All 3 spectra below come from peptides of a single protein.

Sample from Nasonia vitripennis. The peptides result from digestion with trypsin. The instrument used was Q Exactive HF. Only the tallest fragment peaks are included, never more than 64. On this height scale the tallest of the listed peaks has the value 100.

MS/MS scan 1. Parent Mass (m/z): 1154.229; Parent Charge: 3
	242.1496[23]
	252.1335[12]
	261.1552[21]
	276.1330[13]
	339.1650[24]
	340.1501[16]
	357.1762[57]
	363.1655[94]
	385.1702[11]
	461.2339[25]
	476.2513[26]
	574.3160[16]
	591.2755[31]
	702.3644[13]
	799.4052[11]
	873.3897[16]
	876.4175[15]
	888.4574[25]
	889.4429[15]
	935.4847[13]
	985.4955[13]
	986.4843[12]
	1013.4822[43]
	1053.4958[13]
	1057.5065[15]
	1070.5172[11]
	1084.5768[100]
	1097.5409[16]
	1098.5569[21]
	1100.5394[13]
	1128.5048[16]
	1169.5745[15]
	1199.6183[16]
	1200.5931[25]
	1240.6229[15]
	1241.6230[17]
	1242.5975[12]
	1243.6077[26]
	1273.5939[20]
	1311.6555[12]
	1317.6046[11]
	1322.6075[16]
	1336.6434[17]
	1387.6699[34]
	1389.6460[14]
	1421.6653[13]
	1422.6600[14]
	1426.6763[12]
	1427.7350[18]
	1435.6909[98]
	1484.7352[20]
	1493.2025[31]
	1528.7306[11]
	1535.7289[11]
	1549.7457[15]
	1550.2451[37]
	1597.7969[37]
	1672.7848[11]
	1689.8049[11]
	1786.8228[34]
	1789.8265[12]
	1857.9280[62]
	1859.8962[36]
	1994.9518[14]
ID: SFQLDPTWSYIQHPYPIGMDPVWQLAENK (almost certain)
Ion assignments:
	242.1496[23] <int(QL)>
	252.1335[12] <?>
	261.1552[21] <y2>
	276.1330[13] <int(FQ)>
	339.1650[24] <?>
	340.1501[16] <?>
	357.1762[57] <int(QLD)>
	363.1655[94] <b3>
	385.1702[11] <?>
	461.2339[25] <y4>
	476.2513[26] <b4>
	574.3160[16] <y5>
	591.2755[31] <b5>
	702.3644[13] <y6>
	799.4052[11] <y14^2+>
	873.3897[16] <?>
	876.4175[15] <?>
	888.4574[25] <y7>
	889.4429[15] <?>
	935.4847[13] <?>
	985.4955[13] <?>
	986.4843[12] <?>
	1013.4822[43] <?>
	1053.4958[13] <y18-NH3^2+>
	1057.5065[15] <b18-NH3^2+>
	1070.5172[11] <?>
	1084.5768[100] <y9>
	1097.5409[16] <?>
	1098.5569[21] <?>
	1100.5394[13] <?>
	1128.5048[16] <?>
	1169.5745[15] <?>
	1199.6183[16] <y10>
	1200.5931[25] <?>
	1240.6229[15] <?>
	1241.6230[17] <?>
	1242.5975[12] <?>
	1243.6077[26] <y21^2+>
	1273.5939[20] <?>
	1311.6555[12] <?>
	1317.6046[11] <?>
	1322.6075[16] <?>
	1336.6434[17] <y22^2+>
	1387.6699[34] <y12>
	1389.6460[14] <?>
	1421.6653[13] <?>
	1422.6600[14] <?>
	1426.6763[12] <y24-H2O^2+>
	1427.7350[18] <?>
	1435.6909[98] <y24^2+>
	1484.7352[20] <?>
	1493.2025[31] <y25^2+>
	1528.7306[11] <?>
	1535.7289[11] <?>
	1549.7457[15] <y26^2+>
	1550.2451[37] <y26^2+ isotope>
	1597.7969[37] <y14>
	1672.7848[11] <?>
	1689.8049[11] <?>
	1786.8228[34] <?>
	1789.8265[12] <?>
	1857.9280[62] <y16>
	1859.8962[36] <?>
	1994.9518[14] <y17>

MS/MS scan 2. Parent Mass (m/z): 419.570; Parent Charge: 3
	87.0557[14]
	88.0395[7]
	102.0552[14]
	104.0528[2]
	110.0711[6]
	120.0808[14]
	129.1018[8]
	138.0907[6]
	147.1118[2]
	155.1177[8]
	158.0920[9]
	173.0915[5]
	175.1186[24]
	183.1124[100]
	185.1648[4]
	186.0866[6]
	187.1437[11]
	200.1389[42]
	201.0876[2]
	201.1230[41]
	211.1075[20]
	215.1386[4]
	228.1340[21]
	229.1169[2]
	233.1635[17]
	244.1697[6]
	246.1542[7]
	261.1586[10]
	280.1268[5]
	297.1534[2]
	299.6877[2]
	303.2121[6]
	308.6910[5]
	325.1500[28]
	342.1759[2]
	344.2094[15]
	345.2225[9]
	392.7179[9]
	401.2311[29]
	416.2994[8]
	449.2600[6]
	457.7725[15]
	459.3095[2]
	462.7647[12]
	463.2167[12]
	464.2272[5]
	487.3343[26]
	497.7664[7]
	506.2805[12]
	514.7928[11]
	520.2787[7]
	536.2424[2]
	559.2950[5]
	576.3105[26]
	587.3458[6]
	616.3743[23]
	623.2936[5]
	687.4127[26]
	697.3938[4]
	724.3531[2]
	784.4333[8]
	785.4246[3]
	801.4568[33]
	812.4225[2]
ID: EVNLNAEALKR (almost certain)
Ion assignments:
	87.0557[14] <immonium N>
	88.0395[7] <?>
	102.0552[14] <a1>
	104.0528[2] <?>
	110.0711[6] <?>
	120.0808[14] <?>
	129.1018[8] <?>
	138.0907[6] <?>
	147.1118[2] <?>
	155.1177[8] <?>
	158.0920[9] <y1-NH3>
	173.0915[5] <int(AE-CO)>
	175.1186[24] <y1>
	183.1124[100] <?>
	185.1648[4] <?>
	186.0866[6] <int(NA)>
	187.1437[11] <?>
	200.1389[42] <y3-NH3^2+>
	201.0876[2] <int(AE)>
	201.1230[41] <a2>
	211.1075[20] <b2-H2O>
	215.1386[4] <?>
	228.1340[21] <int(NL)>
	229.1169[2] <b2>
	233.1635[17] <?>
	244.1697[6] <y4^2+>
	246.1542[7] <?>
	261.1586[10] <?>
	280.1268[5] <?>
	297.1534[2] <?>
	299.6877[2] <y5-H2O^2+>
	303.2121[6] <y2>
	308.6910[5] <y5^2+>
	325.1500[28] <b3-H2O>
	342.1759[2] <int(NLN)>
	344.2094[15] <y6^2+>
	345.2225[9] <?>
	392.7179[9] <y7-NH3^2+>
	401.2311[29] <y7^2+>
	416.2994[8] <y3>
	449.2600[6] <y8-NH3^2+>
	457.7725[15] <y8^2+>
	459.3095[2] <?>
	462.7647[12] <?>
	463.2167[12] <?>
	464.2272[5] <?>
	487.3343[26] <y4>
	497.7664[7] <?>
	506.2805[12] <y9-NH3^2+>
	514.7928[11] <y9^2+>
	520.2787[7] <?>
	536.2424[2] <?>
	559.2950[5] <?>
	576.3105[26] <?>
	587.3458[6] <?>
	616.3743[23] <y5>
	623.2936[5] <?>
	687.4127[26] <y6>
	697.3938[4] <?>
	724.3531[2] <?>
	784.4333[8] <y7-NH3>
	785.4246[3] <?>
	801.4568[33] <y7>
	812.4225[2] <?>

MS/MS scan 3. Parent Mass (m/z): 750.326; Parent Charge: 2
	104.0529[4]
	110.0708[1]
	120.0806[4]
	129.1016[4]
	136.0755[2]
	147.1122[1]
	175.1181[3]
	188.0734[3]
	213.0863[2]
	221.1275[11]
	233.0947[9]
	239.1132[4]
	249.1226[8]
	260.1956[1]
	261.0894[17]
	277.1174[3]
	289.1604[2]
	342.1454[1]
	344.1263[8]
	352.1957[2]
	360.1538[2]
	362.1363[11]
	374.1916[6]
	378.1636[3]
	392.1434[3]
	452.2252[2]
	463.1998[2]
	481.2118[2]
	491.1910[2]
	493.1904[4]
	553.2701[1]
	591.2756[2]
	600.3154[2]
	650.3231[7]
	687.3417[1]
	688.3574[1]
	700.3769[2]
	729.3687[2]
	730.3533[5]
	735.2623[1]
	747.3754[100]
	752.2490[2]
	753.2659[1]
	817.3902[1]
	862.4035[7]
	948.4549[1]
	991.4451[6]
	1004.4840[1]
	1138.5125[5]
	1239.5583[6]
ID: METFEDPPTYNR (almost certain)
Ion assignments:
	104.0529[4] <immonium M>
	110.0708[1] <?>
	120.0806[4] <immonium F>
	129.1016[4] <?>
	136.0755[2] <immonium Y>
	147.1122[1] <?>
	175.1181[3] <y1>
	188.0734[3] <?>
	213.0863[2] <int(DP)>
	221.1275[11] <int(TF-CO)>
	233.0947[9] <a2>
	239.1132[4] <?>
	249.1226[8] <int(TF)>
	260.1956[1] <?>
	261.0894[17] <b2>
	277.1174[3] <int(FE)>
	289.1604[2] <y2>
	342.1454[1] <?>
	344.1263[8] <b3-H2O>
	352.1957[2] <?>
	360.1538[2] <int(ETF-H2O)>
	362.1363[11] <b3>
	374.1916[6] <y6^2+>
	378.1636[3] <int(ETF)>
	392.1434[3] <int(FED)>
	452.2252[2] <y3>
	463.1998[2] <?>
	481.2118[2] <?>
	491.1910[2] <b4-H2O>
	493.1904[4] <int(TFED)>
	553.2701[1] <y4>
	591.2756[2] <?>
	600.3154[2] <?>
	650.3231[7] <y5>
	687.3417[1] <?>
	688.3574[1] <?>
	700.3769[2] <?>
	729.3687[2] <y6-H2O>
	730.3533[5] <y6-NH3>
	735.2623[1] <b6-H2O>
	747.3754[100] <y6>
	752.2490[2] <?>
	753.2659[1] <b6>
	817.3902[1] <?>
	862.4035[7] <y7>
	948.4549[1] <?>
	991.4451[6] <y8>
	1004.4840[1] <?>
	1138.5125[5] <y9>
	1239.5583[6] <y10>

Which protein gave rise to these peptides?
V-type proton ATPase subunit a (100116803, A0A7M7H6T3).

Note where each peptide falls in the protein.
EVNLNAEALKR (110-120), METFEDPPTYNR (365-376), SFQLDPTWSYIQHPYPIGMDPVWQLAENK (504-532).

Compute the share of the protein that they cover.
52 of 849 amino acid residues (6%).